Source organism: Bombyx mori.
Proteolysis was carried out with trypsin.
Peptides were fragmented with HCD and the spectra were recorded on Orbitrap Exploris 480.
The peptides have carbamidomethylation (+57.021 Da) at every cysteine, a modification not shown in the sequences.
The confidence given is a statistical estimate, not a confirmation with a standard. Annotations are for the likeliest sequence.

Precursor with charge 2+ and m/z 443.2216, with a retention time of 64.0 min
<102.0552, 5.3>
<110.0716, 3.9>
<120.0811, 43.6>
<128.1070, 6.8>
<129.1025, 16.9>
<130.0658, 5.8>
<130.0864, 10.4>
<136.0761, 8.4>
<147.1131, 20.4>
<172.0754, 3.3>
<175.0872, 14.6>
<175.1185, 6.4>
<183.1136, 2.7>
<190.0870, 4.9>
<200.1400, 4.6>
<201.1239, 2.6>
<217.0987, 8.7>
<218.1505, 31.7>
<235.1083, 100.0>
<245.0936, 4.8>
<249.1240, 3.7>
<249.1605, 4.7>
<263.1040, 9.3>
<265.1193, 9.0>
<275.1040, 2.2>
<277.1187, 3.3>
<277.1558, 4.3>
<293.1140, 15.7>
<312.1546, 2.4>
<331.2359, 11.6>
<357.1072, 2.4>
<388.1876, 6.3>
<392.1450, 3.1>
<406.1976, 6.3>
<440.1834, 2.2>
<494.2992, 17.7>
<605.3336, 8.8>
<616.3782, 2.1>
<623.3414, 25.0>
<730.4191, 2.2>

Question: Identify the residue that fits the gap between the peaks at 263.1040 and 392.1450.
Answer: The gap comes to 129.0410. The residue that fits is glutamate (E), residue mass 129.0426.

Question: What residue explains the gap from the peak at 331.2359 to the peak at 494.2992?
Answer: Spacing 163.0633 -> tyrosine (Y), residue mass 163.0633.

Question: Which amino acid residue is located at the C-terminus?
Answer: Lysine, symbol K.

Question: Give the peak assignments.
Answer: immonium E = 102.0552, immonium F = 120.0811, y1-H2O = 129.1025, y1-NH3 = 130.0864, immonium Y = 136.0761, y1 = 147.1131, y2-H2O = 200.1400, y2-NH3 = 201.1239, y2 = 218.1505, a2 = 235.1083, b2-H2O = 245.0936, int(FE-CO) = 249.1240, int(YL-CO) = 249.1605, b2 = 263.1040, int(EY-CO) = 265.1193, int(EY-H2O) = 275.1040, int(FE) = 277.1187, int(YL) = 277.1558, int(EY) = 293.1140, y3 = 331.2359, int(EYL-H2O) = 388.1876, b3 = 392.1450, int(EYL) = 406.1976, int(FEY) = 440.1834, y4 = 494.2992, y5-H2O = 605.3336, y5 = 623.3414

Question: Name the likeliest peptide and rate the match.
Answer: {"DFEYLAK": "99%"}

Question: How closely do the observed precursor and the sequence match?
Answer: theoretical_mz=443.2213; error=+0.7 ppm.

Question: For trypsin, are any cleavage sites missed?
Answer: None present.

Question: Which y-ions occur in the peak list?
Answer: y1, y2, y3, y4 and y5.